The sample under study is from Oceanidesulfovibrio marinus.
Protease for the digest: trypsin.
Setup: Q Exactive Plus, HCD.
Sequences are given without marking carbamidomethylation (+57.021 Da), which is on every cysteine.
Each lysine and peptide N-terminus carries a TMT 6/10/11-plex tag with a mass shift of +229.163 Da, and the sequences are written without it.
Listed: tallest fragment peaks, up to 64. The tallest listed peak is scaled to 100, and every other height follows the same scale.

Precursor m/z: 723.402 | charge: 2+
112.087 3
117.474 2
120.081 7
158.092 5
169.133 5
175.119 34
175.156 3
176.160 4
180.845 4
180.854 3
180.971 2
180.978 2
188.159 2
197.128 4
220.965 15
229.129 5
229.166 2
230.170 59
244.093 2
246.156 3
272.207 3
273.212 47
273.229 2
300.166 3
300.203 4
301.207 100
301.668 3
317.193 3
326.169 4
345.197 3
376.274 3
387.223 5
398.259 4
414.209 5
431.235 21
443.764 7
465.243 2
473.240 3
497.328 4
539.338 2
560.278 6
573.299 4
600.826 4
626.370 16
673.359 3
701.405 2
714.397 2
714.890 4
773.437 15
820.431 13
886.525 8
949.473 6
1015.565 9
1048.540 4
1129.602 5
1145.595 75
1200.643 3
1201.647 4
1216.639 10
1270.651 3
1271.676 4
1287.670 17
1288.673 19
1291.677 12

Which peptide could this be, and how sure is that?
APVEFIENAAR [99%]

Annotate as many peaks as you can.
- 112.087: Imm-R-NH3
- 120.081: Imm-F
- 158.092: y1-NH3
- 169.133: internal-PV-CO
- 175.119: y1
- 197.128: internal-PV
- 229.129: y2-NH3
- 230.170: intact tag
- 244.093: internal-EN
- 246.156: y2
- 273.212: a1
- 300.166: y3-NH3
- 301.207: b1
- 317.193: y3
- 326.169: internal-PVE
- 398.259: b2
- 414.209: y4-NH3
- 431.235: y4
- 473.240: internal-PVEF
- 497.328: b3
- 560.278: y5
- 573.299: y10^2+
- 626.370: b4
- 673.359: y6
- 714.397: prec-H2O^2+
- 714.890: prec-NH3^2+
- 773.437: b5
- 820.431: y7
- 886.525: b6
- 949.473: y8
- 1015.565: b7
- 1048.540: y9
- 1129.602: b8
- 1145.595: y10
- 1200.643: b9
- 1201.647: b9 13C
- 1271.676: b10

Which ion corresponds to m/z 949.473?
What appears at m/z 949.473 is y8, namely the last 8 residues (EFIENAAR), charge 1+.

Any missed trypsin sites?
No site was missed.

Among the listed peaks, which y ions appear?
y1, y2, y3, y4, y5, y6, y7, y8, y9 and y10.

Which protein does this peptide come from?
Acetyl-coenzyme A carboxylase carboxyl transferase subunits beta/alpha (DQK91_13290, A0A6P1ZHS4), residues 263 to 273.